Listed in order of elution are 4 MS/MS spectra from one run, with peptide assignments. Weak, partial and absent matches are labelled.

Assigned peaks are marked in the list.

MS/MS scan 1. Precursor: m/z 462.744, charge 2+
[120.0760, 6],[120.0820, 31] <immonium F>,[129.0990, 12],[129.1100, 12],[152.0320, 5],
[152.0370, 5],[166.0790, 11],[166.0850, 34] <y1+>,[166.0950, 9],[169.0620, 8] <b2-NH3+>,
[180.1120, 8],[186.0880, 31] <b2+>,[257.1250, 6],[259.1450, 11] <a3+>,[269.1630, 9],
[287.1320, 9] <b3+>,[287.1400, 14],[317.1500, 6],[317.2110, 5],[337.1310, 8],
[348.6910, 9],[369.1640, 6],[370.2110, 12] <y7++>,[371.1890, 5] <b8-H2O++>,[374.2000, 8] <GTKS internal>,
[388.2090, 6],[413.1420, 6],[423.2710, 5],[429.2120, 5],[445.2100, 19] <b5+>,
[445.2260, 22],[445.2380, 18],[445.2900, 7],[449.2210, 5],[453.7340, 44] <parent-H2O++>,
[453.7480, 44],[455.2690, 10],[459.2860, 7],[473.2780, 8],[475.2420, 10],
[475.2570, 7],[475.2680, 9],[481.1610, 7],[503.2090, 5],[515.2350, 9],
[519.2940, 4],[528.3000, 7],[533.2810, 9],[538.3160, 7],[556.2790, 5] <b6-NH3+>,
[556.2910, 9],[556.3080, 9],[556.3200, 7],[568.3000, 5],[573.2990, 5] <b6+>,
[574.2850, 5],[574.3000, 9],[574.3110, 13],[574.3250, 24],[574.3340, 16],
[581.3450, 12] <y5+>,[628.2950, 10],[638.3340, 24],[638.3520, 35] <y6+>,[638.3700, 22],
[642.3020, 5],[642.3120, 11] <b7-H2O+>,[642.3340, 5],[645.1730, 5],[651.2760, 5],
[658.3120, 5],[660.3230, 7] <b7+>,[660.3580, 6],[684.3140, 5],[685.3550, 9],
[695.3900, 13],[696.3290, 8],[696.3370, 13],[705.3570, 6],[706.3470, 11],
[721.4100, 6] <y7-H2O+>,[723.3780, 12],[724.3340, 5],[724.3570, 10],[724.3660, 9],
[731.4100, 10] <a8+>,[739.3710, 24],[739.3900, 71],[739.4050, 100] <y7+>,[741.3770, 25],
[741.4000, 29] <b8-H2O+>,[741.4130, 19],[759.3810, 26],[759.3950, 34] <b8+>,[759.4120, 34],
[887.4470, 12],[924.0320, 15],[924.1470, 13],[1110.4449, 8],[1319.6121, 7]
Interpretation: GQTGTKSVF
Conf.: 95%
Also possible: none
Modified residues: none
Protein: Cell division cycle protein 27 homolog (CDC27, P30260)
Taxon: Homo sapiens

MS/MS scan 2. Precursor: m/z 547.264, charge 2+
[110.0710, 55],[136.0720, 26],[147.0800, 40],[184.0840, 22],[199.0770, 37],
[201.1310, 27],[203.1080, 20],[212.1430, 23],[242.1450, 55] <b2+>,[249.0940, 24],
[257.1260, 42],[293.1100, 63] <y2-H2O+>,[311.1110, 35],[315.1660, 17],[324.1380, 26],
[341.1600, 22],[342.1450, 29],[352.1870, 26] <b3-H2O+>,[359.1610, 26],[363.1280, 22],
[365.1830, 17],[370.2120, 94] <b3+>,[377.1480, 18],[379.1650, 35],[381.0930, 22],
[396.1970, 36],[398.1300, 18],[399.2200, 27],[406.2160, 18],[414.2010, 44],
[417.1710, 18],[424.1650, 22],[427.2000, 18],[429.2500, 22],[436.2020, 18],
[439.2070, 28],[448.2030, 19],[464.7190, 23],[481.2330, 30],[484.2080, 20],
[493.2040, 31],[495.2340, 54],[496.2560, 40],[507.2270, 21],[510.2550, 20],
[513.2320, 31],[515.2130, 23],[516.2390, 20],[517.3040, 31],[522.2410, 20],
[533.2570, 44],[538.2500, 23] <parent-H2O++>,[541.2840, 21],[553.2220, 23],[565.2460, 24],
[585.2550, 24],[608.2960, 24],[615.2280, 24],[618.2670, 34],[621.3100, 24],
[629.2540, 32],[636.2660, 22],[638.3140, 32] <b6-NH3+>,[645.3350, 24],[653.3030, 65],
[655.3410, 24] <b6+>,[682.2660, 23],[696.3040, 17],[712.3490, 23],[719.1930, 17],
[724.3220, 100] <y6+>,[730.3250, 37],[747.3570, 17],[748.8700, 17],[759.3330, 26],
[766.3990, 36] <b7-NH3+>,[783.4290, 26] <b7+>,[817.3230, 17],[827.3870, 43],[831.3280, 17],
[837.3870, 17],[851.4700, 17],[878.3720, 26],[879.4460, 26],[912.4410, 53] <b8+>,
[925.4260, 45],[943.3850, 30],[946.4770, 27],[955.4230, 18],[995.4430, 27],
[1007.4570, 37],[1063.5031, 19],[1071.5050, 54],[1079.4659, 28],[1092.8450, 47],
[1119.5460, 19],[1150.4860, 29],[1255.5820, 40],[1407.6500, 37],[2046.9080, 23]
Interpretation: LQQPSTQEY
Conf.: 75%
Also possible: none

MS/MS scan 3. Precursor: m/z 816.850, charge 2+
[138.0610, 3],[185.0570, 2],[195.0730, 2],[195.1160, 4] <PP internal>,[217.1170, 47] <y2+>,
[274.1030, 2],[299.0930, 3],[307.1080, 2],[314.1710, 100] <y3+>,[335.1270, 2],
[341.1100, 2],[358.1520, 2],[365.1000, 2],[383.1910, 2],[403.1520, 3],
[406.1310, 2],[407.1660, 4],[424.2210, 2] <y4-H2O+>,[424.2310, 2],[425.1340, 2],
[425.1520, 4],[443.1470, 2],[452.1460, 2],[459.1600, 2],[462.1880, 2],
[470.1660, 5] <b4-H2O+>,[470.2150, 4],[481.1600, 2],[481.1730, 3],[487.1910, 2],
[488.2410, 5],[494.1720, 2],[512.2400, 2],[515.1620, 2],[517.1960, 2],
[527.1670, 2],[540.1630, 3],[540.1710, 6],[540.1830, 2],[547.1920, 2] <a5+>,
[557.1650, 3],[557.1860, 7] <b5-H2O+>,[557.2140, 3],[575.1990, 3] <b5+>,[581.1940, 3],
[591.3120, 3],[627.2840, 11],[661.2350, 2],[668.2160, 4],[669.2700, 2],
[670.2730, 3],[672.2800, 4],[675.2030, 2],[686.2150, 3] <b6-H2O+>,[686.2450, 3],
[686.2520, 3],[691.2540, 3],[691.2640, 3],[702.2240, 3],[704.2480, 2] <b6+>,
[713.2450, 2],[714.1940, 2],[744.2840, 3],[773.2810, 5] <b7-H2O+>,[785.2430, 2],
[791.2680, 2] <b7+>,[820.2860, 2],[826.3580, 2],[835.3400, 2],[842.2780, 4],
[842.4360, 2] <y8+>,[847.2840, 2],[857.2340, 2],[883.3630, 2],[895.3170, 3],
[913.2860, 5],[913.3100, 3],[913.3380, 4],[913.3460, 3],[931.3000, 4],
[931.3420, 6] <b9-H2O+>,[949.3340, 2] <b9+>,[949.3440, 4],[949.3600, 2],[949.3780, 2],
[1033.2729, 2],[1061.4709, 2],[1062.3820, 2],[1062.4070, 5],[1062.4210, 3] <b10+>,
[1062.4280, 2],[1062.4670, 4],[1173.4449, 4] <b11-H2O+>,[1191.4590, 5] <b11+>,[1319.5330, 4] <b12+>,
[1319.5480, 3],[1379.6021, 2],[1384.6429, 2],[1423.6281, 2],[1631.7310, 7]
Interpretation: EEDNSESSAIEQPPT
Conf.: 99%
Also possible: none
Modified residues: none
Protein: NEDD4 family-interacting protein 2 (NDFIP2, Q9NV92)
Taxon: Homo sapiens

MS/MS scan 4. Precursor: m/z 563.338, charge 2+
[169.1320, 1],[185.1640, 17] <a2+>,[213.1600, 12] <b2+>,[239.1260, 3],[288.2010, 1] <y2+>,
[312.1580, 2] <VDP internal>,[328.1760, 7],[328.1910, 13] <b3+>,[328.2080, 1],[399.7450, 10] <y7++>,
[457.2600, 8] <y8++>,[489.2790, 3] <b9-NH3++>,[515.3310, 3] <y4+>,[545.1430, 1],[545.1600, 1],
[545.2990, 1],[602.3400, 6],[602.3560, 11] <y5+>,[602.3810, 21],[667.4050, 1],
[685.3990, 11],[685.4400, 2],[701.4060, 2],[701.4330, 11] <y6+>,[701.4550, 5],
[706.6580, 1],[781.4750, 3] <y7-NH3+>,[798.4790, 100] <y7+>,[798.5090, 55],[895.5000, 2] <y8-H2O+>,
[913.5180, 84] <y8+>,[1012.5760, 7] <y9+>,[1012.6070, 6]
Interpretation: IVDPVSNLRL
Conf.: 99%
Also possible: none
Modified residues: none
Protein: Desmoplakin (DSP, P15924)
Taxon: Homo sapiens

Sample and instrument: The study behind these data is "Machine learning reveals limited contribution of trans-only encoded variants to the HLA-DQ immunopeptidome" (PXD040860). The sample comes from Homo sapiens. HLA-DQ affinity purification with SPVL3 antibody from cell pellets, acid elution, offline C18 RP-HPLC fractionation at pH 2 (2-min fractions), with iRT peptides added; nanoLC C18 gradient, TripleTOF 5600, positive mode IDA with CID. Sample conditions: run type: fraction series; strain: IHW09031; material: HLA-homozygous B lymphoblastoid cells; medium: RPMI with 15% fetal bovine serum and sodium pyruvate; extract: HLA-DQ-bound peptides (SPVL3 antibody affinity eluate); fraction: RP-HPLC fraction 16. Data were acquired on peptides that had not been treated with a protease. Mass spectrometer: TripleTOF 5600.